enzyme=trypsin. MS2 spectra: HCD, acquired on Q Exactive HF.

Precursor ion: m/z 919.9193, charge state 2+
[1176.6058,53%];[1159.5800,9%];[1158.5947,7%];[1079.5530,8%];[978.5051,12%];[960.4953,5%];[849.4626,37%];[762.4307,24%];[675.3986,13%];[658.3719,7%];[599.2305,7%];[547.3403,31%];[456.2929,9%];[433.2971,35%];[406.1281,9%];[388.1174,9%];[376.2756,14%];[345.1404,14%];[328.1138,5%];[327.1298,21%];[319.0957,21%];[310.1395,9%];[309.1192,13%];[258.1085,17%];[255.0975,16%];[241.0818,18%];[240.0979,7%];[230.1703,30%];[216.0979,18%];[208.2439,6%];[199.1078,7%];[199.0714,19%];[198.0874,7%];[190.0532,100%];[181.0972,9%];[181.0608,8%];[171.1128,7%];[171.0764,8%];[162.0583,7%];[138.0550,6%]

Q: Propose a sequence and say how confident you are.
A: (ac)-M(ox)ESQEPTESSQNGK(tmt)
Reliability: 99%
Also possible: none

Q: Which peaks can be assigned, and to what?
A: y(1) = 376.2756; y(2) = 433.2971; y(3) = 547.3403; y(4) = 675.3986; y(5) = 762.4307; y(6) = 849.4626; y(7) = 978.5051; y(8) = 1079.5530; y(9) = 1176.6058; b(1) = 190.0532; b(2) = 319.0957; b(3) = 406.1281; y(4)-NH3 = 658.3719; y(7)-H2O = 960.4953; y(9)-H2O = 1158.5947; y(9)-NH3 = 1159.5800; b(2)-CH4SO = 255.0975; b(3)-H2O = 388.1174; b(5)-CH4SO = 599.2305; a(1) = 162.0583; int. PT-CO = 171.1128; int. PT-H2O = 181.0972; int. SQ-H2O = 198.0874; int. PT = 199.1078; int. SQ = 216.0979; int. QE-H2O = 240.0979; int. QE = 258.1085; int. ESQ-H2O = 327.1298; int. ESQ = 345.1404; cleaved tag = 230.1703

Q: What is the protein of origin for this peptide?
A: ADP-sugar pyrophosphatase (NUDT5, Q9UKK9), residues 1 to 14.